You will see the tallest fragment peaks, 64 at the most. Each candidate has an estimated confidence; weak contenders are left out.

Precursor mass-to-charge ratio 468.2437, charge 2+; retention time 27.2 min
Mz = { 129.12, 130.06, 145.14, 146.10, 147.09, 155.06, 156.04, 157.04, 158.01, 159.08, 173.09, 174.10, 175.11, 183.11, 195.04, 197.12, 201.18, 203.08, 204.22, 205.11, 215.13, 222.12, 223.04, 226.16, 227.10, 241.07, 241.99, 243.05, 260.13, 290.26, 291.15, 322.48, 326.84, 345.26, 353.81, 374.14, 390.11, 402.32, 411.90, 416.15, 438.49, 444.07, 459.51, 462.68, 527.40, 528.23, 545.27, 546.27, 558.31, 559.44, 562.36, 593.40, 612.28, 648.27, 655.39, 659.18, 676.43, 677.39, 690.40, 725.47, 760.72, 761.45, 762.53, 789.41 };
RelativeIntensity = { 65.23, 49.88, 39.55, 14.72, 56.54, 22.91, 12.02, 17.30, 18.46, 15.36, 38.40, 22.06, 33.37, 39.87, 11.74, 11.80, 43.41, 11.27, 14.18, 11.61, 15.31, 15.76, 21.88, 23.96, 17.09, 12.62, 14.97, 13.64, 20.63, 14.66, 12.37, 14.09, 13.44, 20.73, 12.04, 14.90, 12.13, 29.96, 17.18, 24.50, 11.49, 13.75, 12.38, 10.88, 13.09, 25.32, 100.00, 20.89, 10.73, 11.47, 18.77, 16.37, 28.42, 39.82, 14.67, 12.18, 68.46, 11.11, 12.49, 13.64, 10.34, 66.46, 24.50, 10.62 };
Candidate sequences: {"RGMAEMLK": "confident"}
Chemical formula: C38H70N12O11S2
Calculated mass: 934.4728 Da
Mass error: +0.0 ppm
Backbone bonds with an ion: 5 of 7
From protein: Pyridoxal 5'-phosphate synthase subunit PdxS (pdxS, A0QWG8)
Protein positions: 20-27
Observed mass: 934.473 Da
Residues whose order the peaks leave open: R1-M3
Peak labels: y1 = 147.09, y2 = 260.13, b3 = 345.26, b4 = 416.15, b5 = 545.27, b6 = 676.43, b7 = 789.41, b2-NH3 = 197.12, b5-NH3 = 528.23, b6-NH3 = 659.18, a1 = 129.12, prec-H2O²⁺ = 459.51, b5+i = 546.27, b6+i = 677.39

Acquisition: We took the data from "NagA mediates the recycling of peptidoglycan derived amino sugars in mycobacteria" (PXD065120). Source species: Mycolicibacterium smegmatis. Sample details: material: whole cells; medium: Middlebrook 7H9; time: mid-exponential phase (OD600 0.8); genotype: wild type. Protein cleavage by trypsin. Analysis was carried out on Orbitrap Fusion. Fragment masses are of low resolution, good to about 0.5 m/z.